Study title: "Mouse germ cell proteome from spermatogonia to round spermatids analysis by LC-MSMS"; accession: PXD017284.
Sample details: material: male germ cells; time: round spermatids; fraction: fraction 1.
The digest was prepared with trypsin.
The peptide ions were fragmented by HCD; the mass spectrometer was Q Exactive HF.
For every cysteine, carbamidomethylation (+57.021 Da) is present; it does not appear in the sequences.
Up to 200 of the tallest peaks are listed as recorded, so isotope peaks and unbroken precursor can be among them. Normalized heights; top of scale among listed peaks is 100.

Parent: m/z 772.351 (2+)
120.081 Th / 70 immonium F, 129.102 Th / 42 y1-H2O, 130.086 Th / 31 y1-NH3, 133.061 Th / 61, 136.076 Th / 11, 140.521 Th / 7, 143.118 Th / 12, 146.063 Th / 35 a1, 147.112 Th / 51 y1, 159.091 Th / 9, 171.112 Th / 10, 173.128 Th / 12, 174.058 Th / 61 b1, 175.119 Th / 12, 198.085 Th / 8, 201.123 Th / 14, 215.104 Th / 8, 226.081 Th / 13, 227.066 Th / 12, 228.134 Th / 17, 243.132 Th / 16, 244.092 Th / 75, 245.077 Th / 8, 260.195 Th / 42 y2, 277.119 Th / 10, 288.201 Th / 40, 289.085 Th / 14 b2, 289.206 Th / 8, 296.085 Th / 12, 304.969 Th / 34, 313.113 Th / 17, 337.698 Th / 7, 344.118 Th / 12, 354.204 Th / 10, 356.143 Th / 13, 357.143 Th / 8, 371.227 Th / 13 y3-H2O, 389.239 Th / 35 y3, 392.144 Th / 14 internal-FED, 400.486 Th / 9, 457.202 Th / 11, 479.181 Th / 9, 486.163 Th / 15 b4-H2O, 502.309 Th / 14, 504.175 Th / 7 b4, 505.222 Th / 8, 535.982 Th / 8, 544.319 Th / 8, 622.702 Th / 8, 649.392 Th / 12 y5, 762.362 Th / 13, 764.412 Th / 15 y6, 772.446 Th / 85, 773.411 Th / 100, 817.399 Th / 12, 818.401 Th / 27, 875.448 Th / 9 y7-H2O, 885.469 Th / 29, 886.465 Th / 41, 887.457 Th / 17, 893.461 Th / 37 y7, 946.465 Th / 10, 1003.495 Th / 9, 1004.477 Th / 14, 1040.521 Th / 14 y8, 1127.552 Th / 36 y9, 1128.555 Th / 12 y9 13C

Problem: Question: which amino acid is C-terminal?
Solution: Lysine, K.

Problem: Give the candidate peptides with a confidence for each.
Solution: (+42.01)-MDQSFEDFLELK (prob. 0.99)

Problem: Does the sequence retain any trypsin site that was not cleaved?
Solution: The peptide contains none.